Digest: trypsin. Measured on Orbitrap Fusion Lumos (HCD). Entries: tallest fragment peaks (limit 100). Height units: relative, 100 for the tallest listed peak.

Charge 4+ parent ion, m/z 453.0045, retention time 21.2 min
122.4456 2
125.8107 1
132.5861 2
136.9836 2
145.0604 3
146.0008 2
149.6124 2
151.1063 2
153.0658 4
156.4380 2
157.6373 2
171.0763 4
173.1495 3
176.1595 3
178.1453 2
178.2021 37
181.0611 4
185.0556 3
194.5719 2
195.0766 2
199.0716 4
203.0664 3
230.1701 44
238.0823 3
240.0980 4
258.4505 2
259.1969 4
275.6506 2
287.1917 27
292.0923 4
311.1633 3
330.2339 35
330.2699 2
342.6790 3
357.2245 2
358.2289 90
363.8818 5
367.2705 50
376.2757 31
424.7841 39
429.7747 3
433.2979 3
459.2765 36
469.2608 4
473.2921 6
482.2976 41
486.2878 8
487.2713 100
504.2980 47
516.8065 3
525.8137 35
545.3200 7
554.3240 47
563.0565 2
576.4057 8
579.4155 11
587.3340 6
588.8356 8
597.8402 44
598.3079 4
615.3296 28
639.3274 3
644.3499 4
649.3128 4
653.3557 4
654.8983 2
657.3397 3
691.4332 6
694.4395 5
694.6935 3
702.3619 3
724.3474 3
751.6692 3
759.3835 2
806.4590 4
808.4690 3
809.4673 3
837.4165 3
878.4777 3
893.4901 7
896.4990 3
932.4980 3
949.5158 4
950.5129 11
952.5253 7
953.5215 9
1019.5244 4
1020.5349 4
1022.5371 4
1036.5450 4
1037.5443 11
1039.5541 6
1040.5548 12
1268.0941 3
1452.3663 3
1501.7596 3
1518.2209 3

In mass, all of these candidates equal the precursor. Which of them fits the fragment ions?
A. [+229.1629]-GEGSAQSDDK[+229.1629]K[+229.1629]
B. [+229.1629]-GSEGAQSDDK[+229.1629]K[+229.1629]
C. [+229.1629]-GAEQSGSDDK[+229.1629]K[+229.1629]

C, sequence [+229.1629]-GAEQSGSDDK[+229.1629]K[+229.1629]. Matched fragment ions of the b and y series: 7 for A, 7 for B and 13 for C.

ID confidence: 99%
Fragment matches: 145.06 (internal SG) | 185.06 (internal SD-H2O) | 203.07 (internal SD) | 230.17 (tag ion) | 259.20 (a_1) | 287.19 (b_1) | 330.23 (a_2) | 358.23 (b_2) | 367.27 (y_2^2+) | 376.28 (y_1) | 424.78 (y_3^2+) | 459.28 (a_3) | 469.26 (b_3-H2O) | 473.29 (y_4-H2O^2+) | 482.30 (y_4^2+) | 487.27 (b_3) | 516.81 (y_5-H2O^2+) | 525.81 (y_5^2+) | 545.32 (y_6-H2O^2+) | 554.32 (y_6^2+) | 587.33 (a_4) | 588.84 (y_7-H2O^2+) | 597.84 (y_7^2+) | 598.31 (b_4-NH3) | 615.33 (b_4) | 653.36 (y_8-NH3^2+) | 702.36 (b_5) | 759.38 (b_6)